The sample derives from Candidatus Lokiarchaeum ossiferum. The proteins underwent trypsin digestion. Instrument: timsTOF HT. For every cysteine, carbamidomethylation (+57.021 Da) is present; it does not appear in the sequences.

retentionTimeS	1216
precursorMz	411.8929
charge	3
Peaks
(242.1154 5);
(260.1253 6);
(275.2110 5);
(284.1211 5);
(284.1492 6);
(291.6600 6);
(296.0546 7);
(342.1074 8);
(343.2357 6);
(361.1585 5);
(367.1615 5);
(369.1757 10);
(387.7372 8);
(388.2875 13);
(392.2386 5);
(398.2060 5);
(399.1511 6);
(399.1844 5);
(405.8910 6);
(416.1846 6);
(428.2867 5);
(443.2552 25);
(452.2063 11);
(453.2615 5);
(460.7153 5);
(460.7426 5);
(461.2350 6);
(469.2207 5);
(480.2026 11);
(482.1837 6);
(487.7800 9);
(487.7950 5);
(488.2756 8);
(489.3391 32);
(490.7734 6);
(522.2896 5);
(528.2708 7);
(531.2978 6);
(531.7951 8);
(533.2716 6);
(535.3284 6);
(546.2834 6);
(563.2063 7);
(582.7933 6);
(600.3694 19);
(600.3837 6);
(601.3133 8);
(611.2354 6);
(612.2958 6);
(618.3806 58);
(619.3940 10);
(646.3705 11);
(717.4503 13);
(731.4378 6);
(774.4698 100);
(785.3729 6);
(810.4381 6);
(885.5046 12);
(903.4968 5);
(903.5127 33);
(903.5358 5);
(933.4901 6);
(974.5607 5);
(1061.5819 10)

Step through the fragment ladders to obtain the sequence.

The neutral mass is 1232.657 Da for the 3+ precursor at m/z 411.8929.

y series, C-terminal residue first, counted from water plus a proton (19.018):
y2 275.2110: +256.1932 = tentatively K + K
y3 388.2875: +113.0765 = L/I
y4 489.3391: +101.0516 = T
y5 618.3806: +129.0415 = E
y6 717.4503: +99.0697 = V
y7 774.4698: +57.0195 = G
y8 903.5127: +129.0429 = E
y9 974.5607: +71.0480 = A
y10 1061.5819: +87.0212 = S
Delta (MH+ - last y): 172.08 = maybe A + T; order not shown

Together the steps give [gap 172.08]SAEGVETL[gap 256.1932], with each open stretch written as its mass. Any L could be I.

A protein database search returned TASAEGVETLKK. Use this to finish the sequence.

The gap of 172.08 is TA, calculated 172.085.
The gap of 256.1932 is KK, calculated 256.190.
Calculated mass 1232.661 Da; observed 1232.657 Da.

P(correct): 99%
Fragment assignments: 275.2110 is y2, 388.2875 is y3, 489.3391 is y4, 618.3806 is y5, 717.4503 is y6, 774.4698 is y7, 387.7372 is y7++, 903.5127 is y8, 974.5607 is y9, 487.7800 is y9++, 1061.5819 is y10, 531.2978 is y10++, 260.1253 is b3, 600.3694 is y5-H2O, 885.5046 is y8-H2O, 443.2552 is y8-H2O++, 522.2896 is y10-H2O++, 242.1154 is b3-H2O, 405.8910 is prec-H2O+++, 343.2357 is internal TLK